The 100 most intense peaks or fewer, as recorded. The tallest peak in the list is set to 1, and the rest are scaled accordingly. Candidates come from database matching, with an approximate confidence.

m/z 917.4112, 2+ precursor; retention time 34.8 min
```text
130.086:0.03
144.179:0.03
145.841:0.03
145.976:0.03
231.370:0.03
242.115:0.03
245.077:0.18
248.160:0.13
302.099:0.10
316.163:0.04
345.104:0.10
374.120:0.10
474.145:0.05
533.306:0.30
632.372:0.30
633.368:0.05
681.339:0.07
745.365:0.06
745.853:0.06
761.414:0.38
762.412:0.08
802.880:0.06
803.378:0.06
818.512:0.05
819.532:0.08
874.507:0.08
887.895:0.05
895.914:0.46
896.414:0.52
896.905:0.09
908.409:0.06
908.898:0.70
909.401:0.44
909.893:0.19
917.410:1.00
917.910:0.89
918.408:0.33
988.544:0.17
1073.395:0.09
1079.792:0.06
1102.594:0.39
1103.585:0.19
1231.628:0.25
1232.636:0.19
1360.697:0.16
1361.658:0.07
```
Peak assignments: 248.160 = y2 +TK, 533.306 = y4 +RE, 632.372 = y5 +V, 761.414 = y6 +E, 874.507 = y7 +L, 988.544 = y8 +N, 1102.594 = y9 +N, 1231.628 = y10 +E, 1360.697 = y11 +E, 745.365 = y12++ +E, 802.880 = y13++ +D, 345.104 = b3 +[Carbamyl]-GED, 474.145 = b4 +E, 1073.395 = b9, 130.086 = y1-NH3, 908.409 = prec-H2O++, 908.898 = prec-NH3++, 917.410 = prec++, 245.077 = internal ED, 374.120 = internal EDE, 762.412 = y6 iso1, 803.378 = y13++ iso1, 909.401 = prec-NH3++ iso1, 917.910 = prec++ iso1, 918.408 = prec++ iso2, 1232.636 = y10 iso1
Peptide: [Carbamyl]-GEDEEENNLEVRETK [99%]
Mods: carbamylation on the N-terminus
Chemical formula: C72H116N22O34
Precursor mass error: +3.0 ppm
Backbone bonds with an ion: 11 of 14
Protein match: Dolichyl-diphosphooligosaccharide--protein glycosyltransferase subunit 1 (RPN1, P04843)
Residues: 90-104
Measured neutral mass: 1832.808 Da

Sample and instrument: Source organism: Homo sapiens. Sample conditions: strain: U2OS; treatment: hydroxyurea; time: 24 h; extract: His10-SUMO-2 conjugate purification (denaturing). The sample was digested using trypsin. Fragmentation technique: HCD.